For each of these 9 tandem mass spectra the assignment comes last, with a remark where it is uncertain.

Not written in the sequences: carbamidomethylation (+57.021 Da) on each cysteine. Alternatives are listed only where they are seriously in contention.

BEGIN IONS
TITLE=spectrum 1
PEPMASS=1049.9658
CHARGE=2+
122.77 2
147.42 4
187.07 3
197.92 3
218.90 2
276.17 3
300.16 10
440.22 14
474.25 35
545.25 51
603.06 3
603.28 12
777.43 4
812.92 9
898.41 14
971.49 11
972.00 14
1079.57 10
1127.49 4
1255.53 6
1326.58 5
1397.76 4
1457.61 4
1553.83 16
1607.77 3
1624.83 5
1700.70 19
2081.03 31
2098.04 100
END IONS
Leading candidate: DALVN[Deamidated]GAMAGANDGYAAMETR
Probability: 90%
Matched intensity: 17%; Source protein: Exocyst complex component 5 (LOC113498617, A0A7E5W1L0); Taxon: Trichoplusia ni; Observed mass: 2097.917 Da
Assigned peaks: 187.07 -> b2 | 276.17 -> y2 | 300.16 -> b3 | 898.41 -> y8 | 1127.49 -> y10 | 1255.53 -> y12 | 1326.58 -> y13 | 1457.61 -> y14 | 1700.70 -> y17

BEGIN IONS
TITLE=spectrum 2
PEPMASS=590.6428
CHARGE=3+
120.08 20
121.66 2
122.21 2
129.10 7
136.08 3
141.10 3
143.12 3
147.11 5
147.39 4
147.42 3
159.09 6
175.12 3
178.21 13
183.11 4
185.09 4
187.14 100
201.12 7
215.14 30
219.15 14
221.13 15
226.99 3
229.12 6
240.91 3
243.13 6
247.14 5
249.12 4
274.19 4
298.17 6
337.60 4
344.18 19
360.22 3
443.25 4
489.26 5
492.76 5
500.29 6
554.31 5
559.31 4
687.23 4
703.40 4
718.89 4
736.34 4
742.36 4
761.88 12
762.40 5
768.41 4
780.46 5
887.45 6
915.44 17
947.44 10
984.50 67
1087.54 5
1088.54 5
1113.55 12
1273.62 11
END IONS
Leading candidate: TITLEVEPSD[Dehydrated]TIENVK
Probability: 55%
Lower-ranked matches: TITLEVEPS[Dehydrated]DTIENVK, probability 30%
Localization is not certain.
Observed mass: 1768.907 Da
Assigned peaks (top candidate): 129.10 -> y1-H2O | 147.11 -> y1 | 185.09 -> internal-PS | 187.14 -> a2 | 201.12 -> internal-EV-CO | 215.14 -> b2 | 229.12 -> internal-EV | 243.13 -> internal-LE | 298.17 -> b3-H2O | 344.18 -> internal-TLE | 360.22 -> y3 | 443.25 -> internal-TLEV | 489.26 -> y4 | 703.40 -> y6 | 768.41 -> b7-H2O | 887.45 -> y8 | 984.50 -> y9

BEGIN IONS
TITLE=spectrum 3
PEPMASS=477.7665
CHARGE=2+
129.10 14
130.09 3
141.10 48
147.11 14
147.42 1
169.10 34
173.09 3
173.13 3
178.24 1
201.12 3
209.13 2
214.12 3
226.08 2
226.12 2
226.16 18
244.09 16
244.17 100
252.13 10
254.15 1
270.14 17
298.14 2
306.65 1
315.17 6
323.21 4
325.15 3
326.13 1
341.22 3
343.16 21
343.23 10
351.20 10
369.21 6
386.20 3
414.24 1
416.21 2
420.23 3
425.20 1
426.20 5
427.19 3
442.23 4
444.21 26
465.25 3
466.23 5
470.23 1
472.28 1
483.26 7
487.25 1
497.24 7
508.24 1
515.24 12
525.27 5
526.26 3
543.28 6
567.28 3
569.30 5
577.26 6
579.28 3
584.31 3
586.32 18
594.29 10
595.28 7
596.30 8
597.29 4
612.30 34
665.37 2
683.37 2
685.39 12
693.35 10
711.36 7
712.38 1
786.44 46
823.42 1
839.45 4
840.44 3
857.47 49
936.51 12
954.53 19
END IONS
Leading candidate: PATVNEVPK
Probability: 99%
Matched intensity: 85%; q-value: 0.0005; Source protein: Neurofilament heavy polypeptide-like (LOC113499990, A0A7E5W7G3); Taxon: Trichoplusia ni; Observed mass: 953.518 Da; Termini: one end was not made by the enzyme
Assigned peaks: 129.10 -> y1-H2O | 130.09 -> y1-NH3 | 141.10 -> a2 | 147.11 -> y1 | 169.10 -> b2 | 173.09 -> internal-AT | 173.13 -> internal-TV-CO | 201.12 -> internal-TV | 214.12 -> internal-VN | 226.08 -> internal-NE-H2O | 226.16 -> y2-H2O | 244.09 -> internal-NE | 244.17 -> y2 | 252.13 -> b3-H2O | 270.14 -> b3 | 315.17 -> internal-TVN | 325.15 -> internal-VNE-H2O | 341.22 -> a4 | 343.16 -> internal-VNE | 343.23 -> y3 | 351.20 -> b4-H2O | 369.21 -> b4 | 386.20 -> internal-ATVN | 442.23 -> internal-VNEV | 444.21 -> internal-TVNE | 465.25 -> b5-H2O | 466.23 -> b5-NH3 | 472.28 -> y4 | 483.26 -> b5 | 569.30 -> y5-NH3 | 584.31 -> a6 | 586.32 -> y5 | 594.29 -> b6-H2O | 595.28 -> b6-NH3 | 612.30 -> b6 | 683.37 -> a7 | 685.39 -> y6 | 693.35 -> b7-H2O | 711.36 -> b7 | 786.44 -> y7 | 840.44 -> y8-NH3 | 857.47 -> y8 | 954.53 -> parent

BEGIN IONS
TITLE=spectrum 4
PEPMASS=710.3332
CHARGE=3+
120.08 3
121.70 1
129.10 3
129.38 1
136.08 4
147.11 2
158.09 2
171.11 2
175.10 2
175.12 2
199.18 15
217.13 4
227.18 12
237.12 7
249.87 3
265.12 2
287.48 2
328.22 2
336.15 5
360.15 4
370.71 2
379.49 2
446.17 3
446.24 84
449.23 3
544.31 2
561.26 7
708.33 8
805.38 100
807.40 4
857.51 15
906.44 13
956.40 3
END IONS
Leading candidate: LLTYAASDGDSQTPFDPSSR picked at isotope +1
Probability: 90%
Matched intensity: 83%; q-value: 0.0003; Observed mass: 2127.978 Da (M+1 peak)
Assigned peaks: 120.08 -> imm F | 136.08 -> imm Y | 158.09 -> y1-NH3 | 175.12 -> y1 | 199.18 -> a2 | 227.18 -> b2 | 237.12 -> internal-TY-CO | 265.12 -> internal-TY | 328.22 -> b3 | 360.15 -> internal-PFD | 446.24 -> y4 | 544.31 -> b5-H2O | 561.26 -> y5 | 708.33 -> y6 | 805.38 -> y7 | 906.44 -> y8

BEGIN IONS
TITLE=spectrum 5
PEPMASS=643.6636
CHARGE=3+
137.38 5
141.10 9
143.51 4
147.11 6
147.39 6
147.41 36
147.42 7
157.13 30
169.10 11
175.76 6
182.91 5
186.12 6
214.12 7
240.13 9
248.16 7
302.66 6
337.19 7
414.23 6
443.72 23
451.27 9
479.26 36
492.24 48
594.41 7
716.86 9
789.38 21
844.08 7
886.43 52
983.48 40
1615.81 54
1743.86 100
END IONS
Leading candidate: PAAPAAPPTATPPPTNNDTK
Probability: 90%
Matched intensity: 65%; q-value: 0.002; Source protein: Translocation protein SEC63 homolog (LOC113495460, A0A7E5VNY1); Taxon: Trichoplusia ni; Observed mass: 1927.969 Da
Assigned peaks: 141.10 -> a2 | 147.11 -> y1 | 169.10 -> b2 | 240.13 -> b3 | 248.16 -> y2 | 337.19 -> b4 | 443.72 -> y8++ | 479.26 -> b6 | 492.24 -> y9++ | 716.86 -> y14-H2O++ | 789.38 -> y7 | 886.43 -> y8 | 983.48 -> y9 | 1743.86 -> y18-NH3

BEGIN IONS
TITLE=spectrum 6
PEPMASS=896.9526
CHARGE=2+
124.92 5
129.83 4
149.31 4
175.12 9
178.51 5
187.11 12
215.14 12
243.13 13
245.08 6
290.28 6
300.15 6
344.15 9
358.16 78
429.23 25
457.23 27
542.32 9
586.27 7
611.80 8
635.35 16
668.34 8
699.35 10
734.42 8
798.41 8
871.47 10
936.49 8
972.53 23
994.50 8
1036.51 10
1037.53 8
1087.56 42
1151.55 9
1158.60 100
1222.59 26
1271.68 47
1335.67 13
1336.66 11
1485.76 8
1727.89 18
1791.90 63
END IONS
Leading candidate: LEDVLADTHVLYM[Oxidation]TR picked at isotope +1
Probability: 99%
Matched intensity: 69%; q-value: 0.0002; Observed mass: 1791.891 Da (M+1 peak)
Assigned peaks: 175.12 -> y1 | 215.14 -> a2 | 243.13 -> b2 | 300.15 -> internal-LAD | 344.15 -> internal-EDV | 358.16 -> b3 | 429.23 -> a4 | 457.23 -> b4 | 586.27 -> y4 | 611.80 -> y10++ | 635.35 -> y5-CH4SO | 668.34 -> y11++ | 699.35 -> y5 | 734.42 -> y6-CH4SO | 798.41 -> y6 | 972.53 -> y8-CH4SO | 994.50 -> b9 | 1036.51 -> y8 | 1087.56 -> y9-CH4SO | 1151.55 -> y9 | 1222.59 -> y10 | 1271.68 -> y11-CH4SO | 1335.67 -> y11 | 1791.90 -> parent

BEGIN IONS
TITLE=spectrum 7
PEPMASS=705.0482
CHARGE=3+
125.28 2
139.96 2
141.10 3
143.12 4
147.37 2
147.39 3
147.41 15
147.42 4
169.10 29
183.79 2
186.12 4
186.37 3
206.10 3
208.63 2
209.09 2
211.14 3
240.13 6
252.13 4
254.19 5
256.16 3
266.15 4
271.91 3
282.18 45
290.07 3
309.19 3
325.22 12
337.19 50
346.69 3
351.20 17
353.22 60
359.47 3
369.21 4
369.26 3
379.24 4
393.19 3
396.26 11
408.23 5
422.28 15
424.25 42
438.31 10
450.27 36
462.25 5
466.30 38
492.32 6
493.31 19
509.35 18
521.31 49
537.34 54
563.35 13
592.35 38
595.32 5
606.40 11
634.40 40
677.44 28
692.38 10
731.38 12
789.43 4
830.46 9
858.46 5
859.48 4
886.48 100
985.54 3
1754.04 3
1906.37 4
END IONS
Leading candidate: EPAVPVATPQHVPPPPPPER picked at isotope +1
Probability: 70%
Observed mass: 2112.123 Da (M+1 peak)
Assigned peaks: 209.09 -> b2-H2O | 346.69 -> y6++ | 595.32 -> y5 | 692.38 -> y6 | 789.43 -> y7 | 858.46 -> y16++ | 886.48 -> y8 | 985.54 -> y9

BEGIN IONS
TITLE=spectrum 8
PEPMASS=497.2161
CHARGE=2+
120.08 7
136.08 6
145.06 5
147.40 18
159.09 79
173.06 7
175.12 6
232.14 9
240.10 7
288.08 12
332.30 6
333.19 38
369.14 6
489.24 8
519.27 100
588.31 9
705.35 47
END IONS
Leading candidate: DGDWWTGR picked at isotope +1
Probability: 99%
Matched intensity: 82%; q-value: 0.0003; Observed mass: 992.418 Da (M+1 peak)
Assigned peaks: 145.06 -> a2 | 159.09 -> imm W | 173.06 -> b2 | 175.12 -> y1 | 232.14 -> y2 | 288.08 -> b3 | 333.19 -> y3 | 519.27 -> y4 | 705.35 -> y5

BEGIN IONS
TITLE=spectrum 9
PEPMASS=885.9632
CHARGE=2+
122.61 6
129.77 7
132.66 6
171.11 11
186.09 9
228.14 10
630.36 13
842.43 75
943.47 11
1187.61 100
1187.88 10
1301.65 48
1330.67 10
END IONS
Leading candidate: AVANINPFTPDGQALNK picked at isotope +1
Probability: 90%
Matched intensity: 87%; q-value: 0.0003; Observed mass: 1769.912 Da (M+1 peak)
Assigned peaks: 171.11 -> b2 | 186.09 -> internal-AN | 228.14 -> internal-NI | 630.36 -> y6 | 842.43 -> y8 | 943.47 -> y9 | 1187.61 -> y11 | 1301.65 -> y12

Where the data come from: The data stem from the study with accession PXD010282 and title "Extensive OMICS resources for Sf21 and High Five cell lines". Organisms in this study: Spodoptera frugiperda and Trichoplusia ni. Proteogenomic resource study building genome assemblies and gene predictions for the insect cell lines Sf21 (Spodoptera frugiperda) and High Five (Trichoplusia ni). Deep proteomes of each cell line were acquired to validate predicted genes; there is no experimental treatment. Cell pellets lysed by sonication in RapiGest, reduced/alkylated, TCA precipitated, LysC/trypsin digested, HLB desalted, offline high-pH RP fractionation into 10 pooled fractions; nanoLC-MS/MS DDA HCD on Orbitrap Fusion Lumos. The sample was digested using trypsin. Multiply charged fragments may be listed at their singly charged m/z, since the data were charge-deconvoluted.